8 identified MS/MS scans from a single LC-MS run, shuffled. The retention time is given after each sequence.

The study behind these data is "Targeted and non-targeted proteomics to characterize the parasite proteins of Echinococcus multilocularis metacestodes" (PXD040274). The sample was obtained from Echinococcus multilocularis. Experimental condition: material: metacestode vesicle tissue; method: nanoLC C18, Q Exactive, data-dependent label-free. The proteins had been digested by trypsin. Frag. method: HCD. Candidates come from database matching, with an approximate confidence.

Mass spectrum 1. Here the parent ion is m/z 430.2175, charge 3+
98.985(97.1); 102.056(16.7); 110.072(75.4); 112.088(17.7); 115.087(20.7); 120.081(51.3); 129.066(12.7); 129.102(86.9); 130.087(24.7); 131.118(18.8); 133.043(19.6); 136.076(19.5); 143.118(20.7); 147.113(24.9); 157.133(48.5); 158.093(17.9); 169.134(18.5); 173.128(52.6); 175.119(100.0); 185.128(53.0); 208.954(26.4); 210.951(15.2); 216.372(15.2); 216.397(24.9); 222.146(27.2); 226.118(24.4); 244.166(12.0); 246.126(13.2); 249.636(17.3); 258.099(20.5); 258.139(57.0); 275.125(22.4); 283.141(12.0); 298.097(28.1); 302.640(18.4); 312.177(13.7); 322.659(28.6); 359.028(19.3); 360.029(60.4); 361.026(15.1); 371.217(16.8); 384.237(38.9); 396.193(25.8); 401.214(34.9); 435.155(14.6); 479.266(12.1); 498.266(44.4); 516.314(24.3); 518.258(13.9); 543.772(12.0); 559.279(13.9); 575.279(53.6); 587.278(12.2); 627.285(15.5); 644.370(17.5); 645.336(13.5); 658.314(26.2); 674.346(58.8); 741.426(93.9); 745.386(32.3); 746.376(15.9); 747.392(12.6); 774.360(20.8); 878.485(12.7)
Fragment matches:
102.056: imm. E
112.088: imm. R-NH3
120.081: imm. F
158.093: y1-NH3
175.119: y1
249.636: y4++
258.139: b4++
322.659: b5++
396.193: b6++
401.214: y3
498.266: y4
627.285: b5-NH3
645.336: y5
774.360: b6-NH3
Peptide: SRRDEFPPER - very strong
Recorded at 15.0 min

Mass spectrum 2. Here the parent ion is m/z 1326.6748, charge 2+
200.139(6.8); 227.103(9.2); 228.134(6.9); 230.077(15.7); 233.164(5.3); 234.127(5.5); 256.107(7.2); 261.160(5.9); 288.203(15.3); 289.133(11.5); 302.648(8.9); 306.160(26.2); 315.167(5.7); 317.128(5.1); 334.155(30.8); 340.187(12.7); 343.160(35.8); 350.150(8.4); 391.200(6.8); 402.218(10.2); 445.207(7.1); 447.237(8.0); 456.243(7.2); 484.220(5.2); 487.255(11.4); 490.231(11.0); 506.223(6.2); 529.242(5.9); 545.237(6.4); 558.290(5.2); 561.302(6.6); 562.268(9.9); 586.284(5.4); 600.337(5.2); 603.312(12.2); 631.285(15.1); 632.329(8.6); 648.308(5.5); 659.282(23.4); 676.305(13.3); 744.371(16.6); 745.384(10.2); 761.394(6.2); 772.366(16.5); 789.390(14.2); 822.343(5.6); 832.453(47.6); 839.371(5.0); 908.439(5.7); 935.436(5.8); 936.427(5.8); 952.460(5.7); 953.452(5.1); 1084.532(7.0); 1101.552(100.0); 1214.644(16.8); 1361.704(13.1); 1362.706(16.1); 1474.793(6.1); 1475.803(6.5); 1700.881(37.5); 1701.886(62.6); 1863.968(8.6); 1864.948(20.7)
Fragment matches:
200.139: internal-NI-CO
227.103: internal-PE
228.134: internal-NI
230.077: internal-DN
233.164: internal-FI-CO
261.160: internal-FI
288.203: y2
306.160: a2
334.155: b2
340.187: internal-PEL
343.160: internal-IDN
391.200: internal-NIY
447.237: b3
456.243: internal-IDNI
487.255: internal-PELF
490.231: internal-FIDN
506.223: internal-DNIY
561.302: y5
562.268: b4
600.337: internal-PELFI
632.329: y6
659.282: b5-NH3
676.305: b5
761.394: a6
772.366: b6-NH3
789.390: b6
832.453: y8
935.436: b7-NH3
952.460: b7
1084.532: y11-NH3
1101.552: y11
1214.644: y12
1361.704: y13
1362.706: y13 13C
1474.793: y14
1475.803: y14 13C
1700.881: y16
1701.886: y16 13C
1863.968: y17
Peptide: WFIDNIYPELFIPGDSIASGEIR - very strong
Recorded at 50.9 min

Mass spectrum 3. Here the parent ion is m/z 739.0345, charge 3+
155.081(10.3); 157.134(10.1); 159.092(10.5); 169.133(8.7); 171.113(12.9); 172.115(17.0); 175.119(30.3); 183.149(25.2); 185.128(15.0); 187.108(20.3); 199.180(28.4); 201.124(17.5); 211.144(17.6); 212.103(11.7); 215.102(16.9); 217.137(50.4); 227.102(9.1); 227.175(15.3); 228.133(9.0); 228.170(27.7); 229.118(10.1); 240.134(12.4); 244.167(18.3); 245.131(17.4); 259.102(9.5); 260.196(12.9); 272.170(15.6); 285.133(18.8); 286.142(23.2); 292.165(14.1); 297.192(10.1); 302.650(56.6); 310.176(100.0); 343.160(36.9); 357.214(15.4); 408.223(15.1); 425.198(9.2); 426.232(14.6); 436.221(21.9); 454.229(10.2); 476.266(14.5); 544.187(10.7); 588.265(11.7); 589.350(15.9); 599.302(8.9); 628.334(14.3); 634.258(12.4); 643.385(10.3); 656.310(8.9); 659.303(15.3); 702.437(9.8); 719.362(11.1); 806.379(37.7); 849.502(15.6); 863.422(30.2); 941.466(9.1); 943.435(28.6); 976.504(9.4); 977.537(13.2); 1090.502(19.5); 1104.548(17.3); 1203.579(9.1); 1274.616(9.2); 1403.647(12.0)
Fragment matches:
211.144: b2-NH3
212.103: internal-GGP
228.170: b2
292.165: y2-H2O
310.176: y2
357.214: b3
425.198: y3
454.229: b5-NH3
588.265: y4
628.334: b12-NH3++
659.303: y5
806.379: y6
941.466: b9
943.435: y7
1090.502: y8
1203.579: y9
1274.616: y10
1403.647: y11
Peptide: VKEGGPLMEAIFHFAYDYK - very strong
Recorded at 45.8 min

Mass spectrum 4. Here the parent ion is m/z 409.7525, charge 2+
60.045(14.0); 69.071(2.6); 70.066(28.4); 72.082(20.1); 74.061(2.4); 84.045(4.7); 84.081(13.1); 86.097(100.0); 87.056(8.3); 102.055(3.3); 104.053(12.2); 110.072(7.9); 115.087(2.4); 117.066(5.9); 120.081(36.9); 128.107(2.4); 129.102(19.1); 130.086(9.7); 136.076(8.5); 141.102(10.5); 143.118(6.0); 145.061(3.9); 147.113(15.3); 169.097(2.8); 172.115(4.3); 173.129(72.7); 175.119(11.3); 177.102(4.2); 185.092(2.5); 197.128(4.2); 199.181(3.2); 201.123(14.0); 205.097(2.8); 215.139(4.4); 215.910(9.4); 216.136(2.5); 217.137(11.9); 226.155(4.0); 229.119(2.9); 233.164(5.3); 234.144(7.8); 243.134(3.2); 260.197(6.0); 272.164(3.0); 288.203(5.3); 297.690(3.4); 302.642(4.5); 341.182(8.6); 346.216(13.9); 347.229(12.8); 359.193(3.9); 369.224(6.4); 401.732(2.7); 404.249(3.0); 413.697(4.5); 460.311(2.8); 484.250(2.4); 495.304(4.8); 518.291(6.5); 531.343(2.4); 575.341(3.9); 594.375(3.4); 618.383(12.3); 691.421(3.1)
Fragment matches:
60.045: a1
84.081: imm. K-NH3
86.097: imm. L/I
129.102: y1-H2O
130.086: y1-NH3
147.113: y1
173.129: a2
201.123: b2
260.197: y2
341.182: b4-H2O
347.229: y3
359.193: b4
460.311: y4
618.383: y6
Peptide: SLSAISLK - very strong
Recorded at 25.4 min

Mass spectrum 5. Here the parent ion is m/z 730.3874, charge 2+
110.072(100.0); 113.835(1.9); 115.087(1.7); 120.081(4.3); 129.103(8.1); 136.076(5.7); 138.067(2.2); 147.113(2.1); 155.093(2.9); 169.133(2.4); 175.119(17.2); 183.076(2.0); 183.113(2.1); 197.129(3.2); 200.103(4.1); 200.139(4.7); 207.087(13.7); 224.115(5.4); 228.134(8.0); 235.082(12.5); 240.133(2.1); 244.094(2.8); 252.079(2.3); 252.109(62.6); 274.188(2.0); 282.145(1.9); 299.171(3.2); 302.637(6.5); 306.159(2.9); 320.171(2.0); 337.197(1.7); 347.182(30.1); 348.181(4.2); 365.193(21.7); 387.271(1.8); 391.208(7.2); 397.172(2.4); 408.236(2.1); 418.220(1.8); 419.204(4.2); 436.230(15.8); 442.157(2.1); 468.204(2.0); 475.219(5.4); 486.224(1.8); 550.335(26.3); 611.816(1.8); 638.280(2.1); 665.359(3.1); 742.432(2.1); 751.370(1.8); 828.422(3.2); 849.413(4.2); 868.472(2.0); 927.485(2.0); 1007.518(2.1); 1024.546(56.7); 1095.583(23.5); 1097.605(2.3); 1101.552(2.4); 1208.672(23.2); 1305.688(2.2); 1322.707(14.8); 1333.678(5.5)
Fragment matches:
110.072: imm. H
136.076: imm. Y
169.133: internal-PV-CO
175.119: y1
197.129: internal-PV
200.139: internal-NL-CO
224.115: a2
228.134: internal-NL
235.082: b2-NH3
252.109: b2
274.188: y2
299.171: internal-NLA
337.197: a3
347.182: b3-H2O
365.193: b3
387.271: y3
408.236: a4
418.220: b4-H2O
419.204: b4-NH3
436.230: b4
475.219: internal-PVYD
550.335: y4
638.280: internal-PVYDY
665.359: y5
751.370: internal-PVYDYL
828.422: y6
927.485: y7
1007.518: y8-NH3
1024.546: y8
1095.583: y9
1208.672: y10
1305.688: y11-NH3
1322.707: y11
Peptide: HNLAPVYDYLVR - very strong
Recorded at 33.4 min

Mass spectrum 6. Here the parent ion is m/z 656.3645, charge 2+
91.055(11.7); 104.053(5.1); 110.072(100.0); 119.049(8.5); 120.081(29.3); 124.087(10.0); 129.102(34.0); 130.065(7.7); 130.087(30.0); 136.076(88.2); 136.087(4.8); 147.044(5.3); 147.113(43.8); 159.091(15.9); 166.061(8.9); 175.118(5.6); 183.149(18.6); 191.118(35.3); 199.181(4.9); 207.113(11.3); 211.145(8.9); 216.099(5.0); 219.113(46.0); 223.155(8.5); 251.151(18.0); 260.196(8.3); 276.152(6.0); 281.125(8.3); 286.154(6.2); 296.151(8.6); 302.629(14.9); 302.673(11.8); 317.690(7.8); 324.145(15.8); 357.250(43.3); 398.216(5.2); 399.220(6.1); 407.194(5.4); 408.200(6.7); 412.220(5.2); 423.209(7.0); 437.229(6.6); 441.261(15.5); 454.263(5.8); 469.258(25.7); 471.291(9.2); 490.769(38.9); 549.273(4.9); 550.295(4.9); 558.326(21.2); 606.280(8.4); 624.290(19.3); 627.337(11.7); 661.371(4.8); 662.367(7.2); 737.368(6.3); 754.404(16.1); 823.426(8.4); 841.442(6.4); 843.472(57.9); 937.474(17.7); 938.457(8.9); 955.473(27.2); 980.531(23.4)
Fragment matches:
110.072: imm. H
120.081: imm. F
129.102: y1-H2O
130.087: y1-NH3
147.113: y1
159.091: imm. W
183.149: internal-PL-CO
191.118: a2
211.145: internal-PL
219.113: b2
223.155: internal-IH-CO
251.151: internal-IH
260.196: y2
286.154: internal-WV
296.151: internal-HW-CO
324.145: internal-HW
357.250: y3
398.216: internal-FIH
412.220: b7-H2O++
437.229: internal-IHW
441.261: a4
454.263: y4-NH3
469.258: b4
471.291: y4
490.769: y8++
558.326: y5
754.404: b6
823.426: b7-H2O
841.442: b7
843.472: y7
937.474: b8-H2O
938.457: b8-NH3
955.473: b8
980.531: y8
Peptide: AFIHWVSNPLK - very strong
Recorded at 33.3 min

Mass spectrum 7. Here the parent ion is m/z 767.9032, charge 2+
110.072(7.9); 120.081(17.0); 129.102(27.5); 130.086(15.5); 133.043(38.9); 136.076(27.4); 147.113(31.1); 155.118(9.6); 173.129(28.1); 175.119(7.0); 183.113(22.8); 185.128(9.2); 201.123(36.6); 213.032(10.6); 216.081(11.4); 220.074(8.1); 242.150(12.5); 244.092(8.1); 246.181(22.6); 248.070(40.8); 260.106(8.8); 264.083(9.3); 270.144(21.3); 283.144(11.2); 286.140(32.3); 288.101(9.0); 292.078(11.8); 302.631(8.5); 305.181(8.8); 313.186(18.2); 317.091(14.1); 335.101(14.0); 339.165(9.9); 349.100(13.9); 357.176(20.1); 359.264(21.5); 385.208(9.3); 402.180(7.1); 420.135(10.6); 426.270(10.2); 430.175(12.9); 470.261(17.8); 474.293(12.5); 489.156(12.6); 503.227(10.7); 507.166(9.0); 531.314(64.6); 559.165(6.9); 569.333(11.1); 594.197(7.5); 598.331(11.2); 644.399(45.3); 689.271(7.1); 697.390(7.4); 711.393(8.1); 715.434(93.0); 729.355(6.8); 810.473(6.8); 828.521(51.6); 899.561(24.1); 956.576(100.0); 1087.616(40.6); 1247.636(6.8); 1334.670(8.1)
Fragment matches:
129.102: y1-H2O
130.086: y1-NH3
133.043: imm. C(cam)
147.113: y1
173.129: a2
183.113: b2-H2O
185.128: internal-AI
201.123: b2
220.074: internal-SC[Carbamidomethyl]-CO
242.150: internal-GAI
246.181: y2
248.070: internal-SC[Carbamidomethyl]
260.106: internal-MGA
264.083: internal-C[Carbamidomethyl]M-CO
270.144: b3-H2O
286.140: internal-IGD
292.078: internal-C[Carbamidomethyl]M
313.186: internal-GAIA
317.091: internal-SSC[Carbamidomethyl]-H2O
335.101: internal-SSC[Carbamidomethyl]
349.100: internal-C[Carbamidomethyl]MG
357.176: internal-AIGD
359.264: y3
385.208: internal-GDLV
420.135: internal-C[Carbamidomethyl]MGA
430.175: b4-H2O
474.293: y4
531.314: y5
644.399: y6
689.271: b7-H2O
715.434: y7
828.521: y8
899.561: y9
956.576: y10
1087.616: y11
1247.636: y12
1334.670: y13
Peptide: LSSC[Carbamidomethyl]MGAIAIGDLVK - very strong
Recorded at 39.3 min

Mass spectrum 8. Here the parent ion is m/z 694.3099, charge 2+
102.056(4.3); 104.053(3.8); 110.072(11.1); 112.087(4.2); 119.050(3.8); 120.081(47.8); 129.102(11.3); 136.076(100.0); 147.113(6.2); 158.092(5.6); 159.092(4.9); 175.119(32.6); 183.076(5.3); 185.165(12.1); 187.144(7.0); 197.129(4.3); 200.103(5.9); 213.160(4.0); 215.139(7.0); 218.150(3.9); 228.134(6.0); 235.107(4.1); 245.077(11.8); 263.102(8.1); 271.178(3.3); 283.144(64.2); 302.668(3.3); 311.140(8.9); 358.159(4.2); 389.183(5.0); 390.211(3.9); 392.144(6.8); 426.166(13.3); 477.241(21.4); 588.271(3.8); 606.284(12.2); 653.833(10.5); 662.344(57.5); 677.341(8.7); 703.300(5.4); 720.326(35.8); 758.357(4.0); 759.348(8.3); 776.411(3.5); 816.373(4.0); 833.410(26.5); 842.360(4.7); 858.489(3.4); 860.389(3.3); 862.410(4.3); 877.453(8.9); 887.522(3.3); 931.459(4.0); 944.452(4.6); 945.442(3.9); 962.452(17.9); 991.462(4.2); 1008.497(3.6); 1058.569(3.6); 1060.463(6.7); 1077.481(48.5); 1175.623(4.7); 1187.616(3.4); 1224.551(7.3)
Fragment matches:
102.056: imm. E
112.087: imm. R-NH3
120.081: imm. F
136.076: imm. Y
158.092: y1-NH3
175.119: y1
228.134: internal-LN
235.107: internal-FD-CO
245.077: internal-DE
263.102: internal-FD
283.144: a2
311.140: b2
358.159: internal-DEL
390.211: y3
392.144: internal-FDE
426.166: b3
477.241: y4
588.271: y5-H2O
606.284: y5
703.300: y6-NH3
720.326: y6
833.410: y7
944.452: y8-H2O
962.452: y8
1060.463: y9-NH3
1077.481: y9
1224.551: y10
Peptide: YFDELNESTNR - very strong
Recorded at 24.8 min